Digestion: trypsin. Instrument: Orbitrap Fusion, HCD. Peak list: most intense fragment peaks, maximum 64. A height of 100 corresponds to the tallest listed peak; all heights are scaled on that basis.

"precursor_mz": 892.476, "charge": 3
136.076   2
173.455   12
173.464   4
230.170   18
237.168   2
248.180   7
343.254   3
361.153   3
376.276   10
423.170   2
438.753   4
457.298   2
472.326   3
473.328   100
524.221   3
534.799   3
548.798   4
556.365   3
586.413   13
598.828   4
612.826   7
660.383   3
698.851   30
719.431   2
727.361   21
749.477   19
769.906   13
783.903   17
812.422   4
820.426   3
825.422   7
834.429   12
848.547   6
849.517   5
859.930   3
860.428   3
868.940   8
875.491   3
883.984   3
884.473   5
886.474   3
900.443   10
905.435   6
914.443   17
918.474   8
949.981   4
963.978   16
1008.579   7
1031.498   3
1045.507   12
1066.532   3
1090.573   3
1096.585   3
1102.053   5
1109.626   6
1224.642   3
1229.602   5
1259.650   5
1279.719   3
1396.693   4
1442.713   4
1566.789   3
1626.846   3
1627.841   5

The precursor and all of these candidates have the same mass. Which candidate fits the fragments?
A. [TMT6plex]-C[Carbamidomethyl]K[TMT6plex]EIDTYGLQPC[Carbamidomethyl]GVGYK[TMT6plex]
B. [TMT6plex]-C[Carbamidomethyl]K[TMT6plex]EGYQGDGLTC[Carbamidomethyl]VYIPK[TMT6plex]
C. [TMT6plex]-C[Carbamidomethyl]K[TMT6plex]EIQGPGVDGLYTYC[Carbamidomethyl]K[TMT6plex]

It's B: [TMT6plex]-C[Carbamidomethyl]K[TMT6plex]EGYQGDGLTC[Carbamidomethyl]VYIPK[TMT6plex]. Ion types: b and y; matched: 3 for A, 24 for B and 2 for C.

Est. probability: 99%
Interpreted peaks: 136.076 imm. Y, 230.170 intact tag, 237.168 y2^2, 361.153 internal TC[Carbamidomethyl]V, 376.276 y1, 423.170 internal C[Carbamidomethyl]VY, 438.753 b3^2, 473.328 y2, 524.221 internal TC[Carbamidomethyl]VY, 548.798 b5^2, 586.413 y3, 612.826 b6^2, 698.851 b8^2, 727.361 b9^2, 749.477 y4, 783.903 b10^2, 825.422 b11-H2O^2, 834.429 b11^2, 848.547 y5, 886.474 parent-H2O^3, 905.435 b12-H2O^2, 914.443 b12^2, 963.978 b13^2, 1008.579 y6, 1045.507 b14^2, 1096.585 b5, 1102.053 b15^2, 1109.626 y7, 1224.642 b6, 1279.719 y9, 1396.693 b8, 1566.789 b10